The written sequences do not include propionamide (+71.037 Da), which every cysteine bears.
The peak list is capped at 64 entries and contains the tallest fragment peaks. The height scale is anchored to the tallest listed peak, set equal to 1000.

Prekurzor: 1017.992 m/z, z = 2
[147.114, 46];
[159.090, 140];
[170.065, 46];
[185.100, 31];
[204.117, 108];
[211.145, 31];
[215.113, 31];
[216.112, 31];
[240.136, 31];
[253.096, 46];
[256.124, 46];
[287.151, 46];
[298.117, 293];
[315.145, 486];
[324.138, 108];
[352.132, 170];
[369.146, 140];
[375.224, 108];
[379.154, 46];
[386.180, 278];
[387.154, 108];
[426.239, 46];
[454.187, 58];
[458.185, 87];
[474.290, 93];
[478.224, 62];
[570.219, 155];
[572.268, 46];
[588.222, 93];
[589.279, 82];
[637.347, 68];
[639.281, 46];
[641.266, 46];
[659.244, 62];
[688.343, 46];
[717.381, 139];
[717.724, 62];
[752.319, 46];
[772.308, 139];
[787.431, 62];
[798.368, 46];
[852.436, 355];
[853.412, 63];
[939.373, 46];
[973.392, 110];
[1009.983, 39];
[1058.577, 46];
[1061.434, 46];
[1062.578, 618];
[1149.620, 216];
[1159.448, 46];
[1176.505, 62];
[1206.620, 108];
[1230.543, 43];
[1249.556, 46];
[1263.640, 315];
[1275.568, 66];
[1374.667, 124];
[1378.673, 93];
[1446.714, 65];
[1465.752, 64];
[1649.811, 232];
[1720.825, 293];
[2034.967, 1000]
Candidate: WQAPSSDGGSPITNYVVEK (firm)
Mods: none; Explained intensity: 67%; Protein match: Titin (A0A8P4FY84); Location: 6836-6854; Species: Dicentrarchus labrax; Precursor neutral mass: 2033.969 Da; Stretches of unproven order: W1-Q2, P4-S6, P11-I12, T13-N14, V17-E18
Labelled peaks: 147.11 y1; 375.22 y3; 474.29 y4; 637.35 y5; 852.44 y7; 1062.58 y9; 1149.62 y10; 1206.62 y11; 1263.64 y12; 1378.67 y13; 1649.81 y16; 1720.83 y17; 315.15 b2; 386.18 b3; 772.31 b7; 973.39 b10; 298.12 b2-NH3; 369.15 b3-NH3; 639.28 b6-H2O; 287.15 a2; 2034.97 parent; 211.15 int. PI; 478.22 int. TNYV; 159.09 W immonium

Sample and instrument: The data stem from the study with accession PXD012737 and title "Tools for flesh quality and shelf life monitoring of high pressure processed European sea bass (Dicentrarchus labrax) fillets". The sample under study is from Dicentrarchus labrax. Conditions of this sample: run type: pooled QC. The enzyme used for digestion was trypsin. Data were collected on TripleTOF 5600.